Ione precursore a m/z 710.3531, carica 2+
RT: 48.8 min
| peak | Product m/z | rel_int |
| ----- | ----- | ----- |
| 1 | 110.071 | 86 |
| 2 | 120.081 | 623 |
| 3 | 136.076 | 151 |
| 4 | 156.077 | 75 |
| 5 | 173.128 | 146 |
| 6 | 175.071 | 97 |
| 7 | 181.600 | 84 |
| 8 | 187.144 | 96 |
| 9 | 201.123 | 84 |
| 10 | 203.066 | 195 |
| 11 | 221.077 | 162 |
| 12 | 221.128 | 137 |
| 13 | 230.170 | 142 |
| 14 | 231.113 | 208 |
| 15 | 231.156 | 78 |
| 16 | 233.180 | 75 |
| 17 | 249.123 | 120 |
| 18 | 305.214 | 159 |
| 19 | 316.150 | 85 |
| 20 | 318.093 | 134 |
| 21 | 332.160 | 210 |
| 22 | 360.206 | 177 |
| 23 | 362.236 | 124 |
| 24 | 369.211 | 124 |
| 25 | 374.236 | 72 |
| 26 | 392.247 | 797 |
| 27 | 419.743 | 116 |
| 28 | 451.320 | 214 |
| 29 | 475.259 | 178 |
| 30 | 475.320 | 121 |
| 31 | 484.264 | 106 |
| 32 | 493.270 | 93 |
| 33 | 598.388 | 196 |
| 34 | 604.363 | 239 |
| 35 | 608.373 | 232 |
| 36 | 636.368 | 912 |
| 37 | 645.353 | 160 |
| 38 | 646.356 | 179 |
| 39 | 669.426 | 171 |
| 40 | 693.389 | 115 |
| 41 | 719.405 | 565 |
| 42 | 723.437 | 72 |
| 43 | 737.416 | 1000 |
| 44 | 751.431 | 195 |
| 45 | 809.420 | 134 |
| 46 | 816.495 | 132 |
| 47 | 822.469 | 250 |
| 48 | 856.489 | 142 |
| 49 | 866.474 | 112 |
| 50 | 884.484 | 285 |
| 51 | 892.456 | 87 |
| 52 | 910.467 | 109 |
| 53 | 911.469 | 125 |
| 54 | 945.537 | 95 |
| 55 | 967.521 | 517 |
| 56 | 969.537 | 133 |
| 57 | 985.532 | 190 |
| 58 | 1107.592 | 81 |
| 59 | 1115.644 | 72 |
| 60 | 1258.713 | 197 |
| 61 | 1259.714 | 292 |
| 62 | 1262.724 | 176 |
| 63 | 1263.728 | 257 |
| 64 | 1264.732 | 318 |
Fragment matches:
ion	m/z
y2 +SD	221.08
b1 +(tmtpro)-S	392.25
b3 +PF	636.37
b4 +T	737.42
b5 +F	884.48
b6 +T	985.53
y2-H2O	203.07
y3-H2O	318.09
b4-H2O	719.41
b5-H2O	866.47
b6-H2O	967.52
a3	608.37
a5	856.49
TV-CO internal	173.13
TV internal	201.12
FT-CO internal	221.13
FT-H2O internal	231.11
FT internal	249.12
TVD internal	316.15
immonium F	120.08
tag ion	305.21
Interpretation: (tmtpro)-SPFTFTVDSD
Est. probability: 99%
Lower-ranked matches: none
Mods: a TMTpro tag on the N-terminus; Chemical formula: C58[13C]7H95N11[15N]2O22; Error: +1.9 ppm; Matched intensity: 52%; Backbone bonds with an ion: 6 of 9; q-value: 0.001; Taxon: Mus musculus; Peptide ends: one end was not made by the enzyme

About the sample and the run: The sample was prepared from Mus musculus. Sample conditions: multiplex: pooled TMTpro-16plex channels of mixed experimental conditions. The protease here was trypsin. The instrument was Orbitrap Eclipse, and the fragmentation method was HCD.